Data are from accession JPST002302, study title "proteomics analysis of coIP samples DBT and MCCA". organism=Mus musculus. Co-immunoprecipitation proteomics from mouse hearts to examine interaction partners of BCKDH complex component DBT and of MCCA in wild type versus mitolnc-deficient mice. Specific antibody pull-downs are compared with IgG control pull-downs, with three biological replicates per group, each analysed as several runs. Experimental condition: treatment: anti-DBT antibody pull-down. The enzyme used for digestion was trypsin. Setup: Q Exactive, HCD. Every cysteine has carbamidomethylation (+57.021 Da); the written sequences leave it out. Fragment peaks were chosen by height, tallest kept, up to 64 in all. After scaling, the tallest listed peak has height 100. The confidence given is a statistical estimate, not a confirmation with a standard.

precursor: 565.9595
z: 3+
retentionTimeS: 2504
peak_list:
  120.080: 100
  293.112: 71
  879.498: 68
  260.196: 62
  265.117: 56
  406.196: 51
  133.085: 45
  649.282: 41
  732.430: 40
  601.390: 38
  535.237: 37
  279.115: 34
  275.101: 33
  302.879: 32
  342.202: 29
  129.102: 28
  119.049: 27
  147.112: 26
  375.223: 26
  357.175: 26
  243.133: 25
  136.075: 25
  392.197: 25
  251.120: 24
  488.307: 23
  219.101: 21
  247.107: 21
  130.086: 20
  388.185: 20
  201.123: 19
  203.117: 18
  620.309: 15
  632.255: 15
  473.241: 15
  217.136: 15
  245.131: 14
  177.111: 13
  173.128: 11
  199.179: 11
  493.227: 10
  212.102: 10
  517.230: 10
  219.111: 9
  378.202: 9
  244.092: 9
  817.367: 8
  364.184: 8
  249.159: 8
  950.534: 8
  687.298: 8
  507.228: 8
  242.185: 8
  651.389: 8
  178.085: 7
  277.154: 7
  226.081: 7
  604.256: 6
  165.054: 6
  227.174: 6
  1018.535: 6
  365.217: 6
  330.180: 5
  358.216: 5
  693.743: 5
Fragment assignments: F immonium = 120.080; y1-H2O = 129.102; y1-NH3 = 130.086; Y immonium = 136.075; y1 = 147.112; int LL-CO = 199.179; int NP = 212.102; int ML-CO = 217.136; int AF = 219.111; int EN-H2O = 226.081; int LL = 227.174; y2-H2O = 242.185; int LE = 243.133; int EN = 244.092; int ML = 245.131; int YL-CO = 249.159; int FM-CO = 251.120; y2 = 260.196; a2 = 265.117; b2-H2O = 275.101; int YL = 277.154; int FM = 279.115; b2 = 293.112; int LLD = 342.202; int LEN = 357.175; int MLL = 358.216; y3 = 375.223; a3 = 378.202; b3-H2O = 388.185; int FML = 392.197; b3 = 406.196; int MLLD = 473.241; y4 = 488.307; b4-H2O = 517.230; b4 = 535.237; y5 = 601.390; b5-NH3 = 632.255; b5 = 649.282; y6 = 732.430; b7 = 817.367; y7 = 879.498; y8 = 950.534
Leading candidate: (+42.01)-SYLENPAFMLLDLK
Confidence: 85%
Modifications: acetylation on the N-terminus
Matched intensity: 78%
Bond coverage: 12 of 13
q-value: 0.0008
Protein: Lipoamide acyltransferase component of branched-chain alpha-keto acid dehydrogenase complex, mitochondrial (Dbt, P53395)
Protein's organism: Mus musculus
Order not fixed by the main ion series: S1-Y2